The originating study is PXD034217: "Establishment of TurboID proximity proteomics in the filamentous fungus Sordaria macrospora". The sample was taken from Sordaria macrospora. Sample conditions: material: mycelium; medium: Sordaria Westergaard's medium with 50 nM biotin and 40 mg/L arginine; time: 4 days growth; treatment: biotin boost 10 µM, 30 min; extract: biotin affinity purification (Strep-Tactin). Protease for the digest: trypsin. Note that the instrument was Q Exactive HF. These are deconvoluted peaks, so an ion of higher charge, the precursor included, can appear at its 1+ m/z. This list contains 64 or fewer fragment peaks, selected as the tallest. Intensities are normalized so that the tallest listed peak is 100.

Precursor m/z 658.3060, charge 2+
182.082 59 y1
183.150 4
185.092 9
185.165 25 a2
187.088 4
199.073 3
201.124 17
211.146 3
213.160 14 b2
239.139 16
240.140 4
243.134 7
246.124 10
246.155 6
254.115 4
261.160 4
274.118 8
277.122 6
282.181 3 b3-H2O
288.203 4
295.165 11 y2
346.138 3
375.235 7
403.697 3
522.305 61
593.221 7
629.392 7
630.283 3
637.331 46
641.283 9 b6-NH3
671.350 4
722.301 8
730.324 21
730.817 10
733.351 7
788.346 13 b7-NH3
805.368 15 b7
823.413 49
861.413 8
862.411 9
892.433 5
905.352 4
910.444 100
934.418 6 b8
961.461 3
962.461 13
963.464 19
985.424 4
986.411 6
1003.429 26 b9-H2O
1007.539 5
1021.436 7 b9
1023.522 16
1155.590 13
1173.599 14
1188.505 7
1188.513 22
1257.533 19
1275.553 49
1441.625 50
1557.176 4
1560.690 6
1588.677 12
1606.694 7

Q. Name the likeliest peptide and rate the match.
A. VLSEDNFESLY
Probability: 0.99

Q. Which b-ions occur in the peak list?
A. b2, b7, b8 and b9.

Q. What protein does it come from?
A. Biotin carboxylase (SMACR_09567, A0A8S8ZG96), residues 257 to 267.

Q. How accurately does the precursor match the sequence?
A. Calculated m/z 658.3063 implies an error of -0.4 ppm.

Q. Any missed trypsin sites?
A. No site was missed.